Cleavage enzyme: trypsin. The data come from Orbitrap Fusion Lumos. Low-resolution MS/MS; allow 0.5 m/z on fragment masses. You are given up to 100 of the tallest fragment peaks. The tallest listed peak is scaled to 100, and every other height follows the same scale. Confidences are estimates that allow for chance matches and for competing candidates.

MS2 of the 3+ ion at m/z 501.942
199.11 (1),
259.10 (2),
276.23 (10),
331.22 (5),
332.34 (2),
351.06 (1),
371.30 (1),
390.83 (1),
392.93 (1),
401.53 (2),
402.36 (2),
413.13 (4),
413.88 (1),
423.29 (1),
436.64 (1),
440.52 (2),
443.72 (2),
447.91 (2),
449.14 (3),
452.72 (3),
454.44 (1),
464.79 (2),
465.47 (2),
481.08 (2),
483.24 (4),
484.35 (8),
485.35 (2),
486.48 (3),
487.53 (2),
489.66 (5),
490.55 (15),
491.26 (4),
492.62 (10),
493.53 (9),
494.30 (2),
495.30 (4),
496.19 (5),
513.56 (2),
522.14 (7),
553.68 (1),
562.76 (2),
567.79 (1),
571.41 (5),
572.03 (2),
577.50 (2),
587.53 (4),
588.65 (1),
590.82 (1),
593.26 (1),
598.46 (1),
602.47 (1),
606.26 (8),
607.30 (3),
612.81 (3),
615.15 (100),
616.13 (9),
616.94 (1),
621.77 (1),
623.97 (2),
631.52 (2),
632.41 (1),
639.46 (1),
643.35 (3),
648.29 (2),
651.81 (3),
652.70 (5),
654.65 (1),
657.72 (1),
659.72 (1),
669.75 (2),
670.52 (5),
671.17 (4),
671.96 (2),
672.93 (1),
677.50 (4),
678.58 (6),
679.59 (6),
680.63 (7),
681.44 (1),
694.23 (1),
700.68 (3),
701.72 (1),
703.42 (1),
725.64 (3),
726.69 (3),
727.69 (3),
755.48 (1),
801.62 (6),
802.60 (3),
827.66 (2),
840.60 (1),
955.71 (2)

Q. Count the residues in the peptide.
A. Its length is 12 residues.

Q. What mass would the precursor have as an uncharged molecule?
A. A neutral mass of 1502.804 Da follows from (m/z − 1.00728) × 3.

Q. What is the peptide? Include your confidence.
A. FQSVITQLFQHR (confident)

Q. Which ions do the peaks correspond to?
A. y9++ 571.41, y10++ 615.15, b2 276.23, y10-H2O++ or y10-NH3++ 606.26

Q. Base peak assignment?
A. The peak at m/z 615.15 comes from y10++, that is, the last 10 residues (SVITQLFQHR), charge 2+.

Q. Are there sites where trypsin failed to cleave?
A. No.